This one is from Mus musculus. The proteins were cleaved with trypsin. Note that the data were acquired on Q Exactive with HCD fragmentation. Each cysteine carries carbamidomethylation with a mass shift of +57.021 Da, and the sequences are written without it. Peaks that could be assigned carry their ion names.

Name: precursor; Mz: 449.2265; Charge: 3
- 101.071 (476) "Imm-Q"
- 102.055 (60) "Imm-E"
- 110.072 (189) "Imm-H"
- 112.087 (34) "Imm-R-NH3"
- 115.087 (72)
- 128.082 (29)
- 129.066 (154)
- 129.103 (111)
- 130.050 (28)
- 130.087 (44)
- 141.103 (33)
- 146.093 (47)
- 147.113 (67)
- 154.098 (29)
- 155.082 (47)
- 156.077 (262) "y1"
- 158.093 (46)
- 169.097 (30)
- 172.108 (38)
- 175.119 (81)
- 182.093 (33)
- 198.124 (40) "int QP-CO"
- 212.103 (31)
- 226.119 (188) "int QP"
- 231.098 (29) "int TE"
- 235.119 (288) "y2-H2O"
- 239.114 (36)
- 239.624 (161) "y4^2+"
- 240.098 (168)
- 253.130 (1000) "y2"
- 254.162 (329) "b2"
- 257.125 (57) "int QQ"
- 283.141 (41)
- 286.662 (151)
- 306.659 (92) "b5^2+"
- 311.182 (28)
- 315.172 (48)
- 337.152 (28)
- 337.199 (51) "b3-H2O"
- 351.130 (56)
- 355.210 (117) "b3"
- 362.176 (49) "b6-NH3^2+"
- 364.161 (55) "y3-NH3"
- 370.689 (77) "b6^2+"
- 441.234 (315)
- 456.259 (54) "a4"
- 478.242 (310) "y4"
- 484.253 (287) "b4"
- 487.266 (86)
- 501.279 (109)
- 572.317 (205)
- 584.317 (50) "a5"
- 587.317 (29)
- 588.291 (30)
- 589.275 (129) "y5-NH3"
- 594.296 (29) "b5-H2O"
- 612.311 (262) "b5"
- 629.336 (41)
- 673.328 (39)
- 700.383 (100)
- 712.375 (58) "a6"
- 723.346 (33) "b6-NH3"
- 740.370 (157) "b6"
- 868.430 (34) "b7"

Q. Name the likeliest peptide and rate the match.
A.
* RPTEQQQPQPH (confidence 0.99)

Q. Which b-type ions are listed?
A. b2, b3, b4, b5, b6 and b7.